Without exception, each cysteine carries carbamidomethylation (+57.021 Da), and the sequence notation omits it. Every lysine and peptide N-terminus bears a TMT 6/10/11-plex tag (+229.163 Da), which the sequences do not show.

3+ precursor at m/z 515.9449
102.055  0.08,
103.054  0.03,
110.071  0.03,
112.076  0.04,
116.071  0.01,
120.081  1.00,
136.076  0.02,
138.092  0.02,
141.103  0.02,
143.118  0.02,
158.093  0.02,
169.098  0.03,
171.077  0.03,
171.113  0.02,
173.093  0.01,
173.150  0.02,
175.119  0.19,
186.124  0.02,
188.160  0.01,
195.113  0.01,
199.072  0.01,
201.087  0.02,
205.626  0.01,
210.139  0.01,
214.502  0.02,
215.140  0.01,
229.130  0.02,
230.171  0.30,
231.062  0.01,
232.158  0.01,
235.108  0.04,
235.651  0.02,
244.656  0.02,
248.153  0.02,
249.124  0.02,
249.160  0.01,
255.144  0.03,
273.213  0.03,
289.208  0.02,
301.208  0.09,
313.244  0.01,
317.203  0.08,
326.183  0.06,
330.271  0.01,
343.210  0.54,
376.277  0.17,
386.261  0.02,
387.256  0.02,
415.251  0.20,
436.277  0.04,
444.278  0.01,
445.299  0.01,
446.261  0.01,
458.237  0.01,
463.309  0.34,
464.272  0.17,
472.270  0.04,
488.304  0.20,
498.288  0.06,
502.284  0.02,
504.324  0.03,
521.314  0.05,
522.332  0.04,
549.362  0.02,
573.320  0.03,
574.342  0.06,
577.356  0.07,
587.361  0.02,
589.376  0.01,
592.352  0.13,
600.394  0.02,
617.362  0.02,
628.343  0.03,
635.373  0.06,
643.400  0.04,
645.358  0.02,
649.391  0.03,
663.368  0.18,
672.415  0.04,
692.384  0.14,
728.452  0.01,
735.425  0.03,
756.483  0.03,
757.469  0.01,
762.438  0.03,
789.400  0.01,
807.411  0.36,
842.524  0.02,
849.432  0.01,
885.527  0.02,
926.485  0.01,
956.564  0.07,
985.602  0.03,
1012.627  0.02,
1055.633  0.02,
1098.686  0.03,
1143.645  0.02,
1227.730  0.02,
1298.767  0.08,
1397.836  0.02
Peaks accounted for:
mz,ion
102.06,Imm-E
120.08,Imm-F
230.17,intact tag
231.06,internal DD
232.16,y2++
289.21,a1
317.20,b1
376.28,y1
436.28,a2
445.30,y2-H2O
446.26,b2-H2O
463.31,y2
464.27,b2
549.36,a3
574.34,y3-H2O
577.36,b3
592.35,y3
692.38,b4
789.40,b5-H2O
807.41,b5
Sequence: SFLDDFESK - 0.99
Formula: C65[13C]8H110N12[15N]2O22
Monoisotopic mass: 1544.8128 Da
Share of listed intensity explained: 49%
Source protein: WAS/WASL-interacting protein family member 2 (WIPF2, Q8TF74)
Position in protein: 391-399

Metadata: The sample material stems from Homo sapiens. Sample conditions: strain: iPSC line with NKX2-1 GFP and SFTPC tdTomato reporters; material: iPSC-derived alveolar epithelial type 2 cells; genotype: doxycycline-inducible KRAS G12D in AAVS1; extract: whole proteome; tmt mix: doxycycline vs vehicle. Peptides were generated by digestion with trypsin. For these measurements the instrument was Q Exactive HF-X. The peak lists were processed by MaxQuant, which moves fragments of known charge to their 1+ m/z.